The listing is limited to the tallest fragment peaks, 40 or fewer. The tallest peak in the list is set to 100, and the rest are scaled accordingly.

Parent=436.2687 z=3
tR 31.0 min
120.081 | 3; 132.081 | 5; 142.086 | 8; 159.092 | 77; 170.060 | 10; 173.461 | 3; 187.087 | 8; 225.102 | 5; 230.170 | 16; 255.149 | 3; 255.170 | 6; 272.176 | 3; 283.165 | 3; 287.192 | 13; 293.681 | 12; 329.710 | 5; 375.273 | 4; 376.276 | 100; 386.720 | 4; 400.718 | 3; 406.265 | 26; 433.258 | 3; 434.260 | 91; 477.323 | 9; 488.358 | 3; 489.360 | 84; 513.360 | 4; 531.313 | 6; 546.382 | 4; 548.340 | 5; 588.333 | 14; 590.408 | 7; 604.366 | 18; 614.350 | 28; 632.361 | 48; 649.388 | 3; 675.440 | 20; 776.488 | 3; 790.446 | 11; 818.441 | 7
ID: (tmt)-GFPTWLK(tmt)
Posterior probability: 99%
Alternative assignments: nothing close
PTMs: a TMT 6/10/11-plex tag on the N-terminus and a TMT 6/10/11-plex tag on K7; Chemical formula: C59[13C]8H101N11[15N]2O13; Monoisotopic mass: 1305.7851 Da; Precursor mass error: -0.6 ppm; Backbone bonds with an ion: 6 of 6; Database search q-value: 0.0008; Organism: Homo sapiens
Peak labels: F immonium 120.08 | W immonium 159.09 | intact tag 230.17 | b1+ 287.19 | y3-NH3++ 329.71 | y1+ 376.28 | a2+ 406.27 | b2+ 434.26 | y2+ 489.36 | b3+ 531.31 | a4+ 604.37 | b4-H2O+ 614.35 | b4+ 632.36 | y3+ 675.44 | y4+ 776.49 | a5+ 790.45 | b5+ 818.44

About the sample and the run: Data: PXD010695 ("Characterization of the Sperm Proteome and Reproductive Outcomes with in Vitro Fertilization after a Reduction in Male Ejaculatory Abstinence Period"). The material is from Homo sapiens. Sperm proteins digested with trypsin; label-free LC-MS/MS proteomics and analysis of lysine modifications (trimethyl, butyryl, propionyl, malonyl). Conditions of this sample: material: sperm from semen; clinical group: normal. Digest: trypsin. Fragmentation: HCD; instrument: Orbitrap Fusion.